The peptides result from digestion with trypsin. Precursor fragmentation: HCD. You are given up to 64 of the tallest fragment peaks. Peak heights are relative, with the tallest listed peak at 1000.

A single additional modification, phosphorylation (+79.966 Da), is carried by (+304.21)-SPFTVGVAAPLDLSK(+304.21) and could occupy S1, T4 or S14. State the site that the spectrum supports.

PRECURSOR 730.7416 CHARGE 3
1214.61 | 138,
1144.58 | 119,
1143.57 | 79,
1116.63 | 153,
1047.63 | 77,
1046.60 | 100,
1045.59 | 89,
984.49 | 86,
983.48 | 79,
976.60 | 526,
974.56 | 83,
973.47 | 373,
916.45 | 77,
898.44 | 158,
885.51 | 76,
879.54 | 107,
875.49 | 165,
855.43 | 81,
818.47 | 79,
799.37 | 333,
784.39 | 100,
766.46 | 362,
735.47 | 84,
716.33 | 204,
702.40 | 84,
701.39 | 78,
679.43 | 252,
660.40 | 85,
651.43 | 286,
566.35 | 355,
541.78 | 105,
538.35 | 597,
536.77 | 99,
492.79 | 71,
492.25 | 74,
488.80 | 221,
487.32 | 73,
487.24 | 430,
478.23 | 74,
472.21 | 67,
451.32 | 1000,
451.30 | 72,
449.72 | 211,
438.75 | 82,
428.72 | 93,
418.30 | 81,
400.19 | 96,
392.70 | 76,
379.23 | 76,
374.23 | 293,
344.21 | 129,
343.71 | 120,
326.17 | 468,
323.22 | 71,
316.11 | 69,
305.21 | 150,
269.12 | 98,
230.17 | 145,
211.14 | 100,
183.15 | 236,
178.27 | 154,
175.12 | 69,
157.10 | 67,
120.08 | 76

S1 accounts for b(1) at 472.21 and b(3) at 716.33, which T4 cannot do. What is seen for y(2) at 538.35, b(6) at 973.47 and y(6) at 976.60 fits S1 and does not fit S14. The position is S1, as in (+304.21)-S(+79.97)PFTVGVAAPLDLSK(+304.21).

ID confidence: firm, 99%
Assigned peaks: [(451.32, "y(1)"), (538.35, "y(2)"), (976.60, "y(6)"), (326.17, "internal-PLD"), (973.47, "b(6)"), (766.46, "y(4)"), (799.37, "b(4)-H2O"), (651.43, "y(3)"), (183.15, "internal-PL-CO"), (488.80, "y(6)++"), (716.33, "b(3)"), (875.49, "b(6)-H3PO4"), (898.44, "b(5)-H2O"), (1116.63, "b(9)-H3PO4"), (305.21, "whole tag"), (1214.61, "b(9)"), (879.54, "y(5)"), (1046.60, "b(8)-H3PO4 13C"), (211.14, "internal-PL"), (1045.59, "b(8)-H3PO4"), (974.56, "b(7)-H3PO4"), (818.47, "b(5)-H3PO4"), (1143.57, "b(8)"), (916.45, "b(5)"), (1047.63, "y(7)"), (120.08, "imm F"), (157.10, "internal-VG"), (472.21, "b(1)")]